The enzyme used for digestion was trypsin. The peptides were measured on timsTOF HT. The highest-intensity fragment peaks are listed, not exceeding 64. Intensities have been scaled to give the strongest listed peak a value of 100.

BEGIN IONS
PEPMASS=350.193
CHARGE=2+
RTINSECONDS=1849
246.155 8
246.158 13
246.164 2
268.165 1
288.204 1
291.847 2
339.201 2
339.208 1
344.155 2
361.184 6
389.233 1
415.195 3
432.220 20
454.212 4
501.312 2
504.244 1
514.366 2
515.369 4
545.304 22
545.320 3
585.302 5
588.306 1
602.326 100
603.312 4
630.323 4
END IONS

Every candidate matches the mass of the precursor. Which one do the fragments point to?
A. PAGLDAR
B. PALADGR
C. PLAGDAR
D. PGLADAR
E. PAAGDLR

D, namely PGLADAR.

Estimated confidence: 99%
Identified fragments: 602.33: y6 | 545.30: y5 | 432.22: y4 | 246.16: y2 | 361.18: y3 | 585.30: y6-NH3 | 415.20: y4-NH3 | 344.16: y3-NH3 | 339.20: b4 | 268.17: b3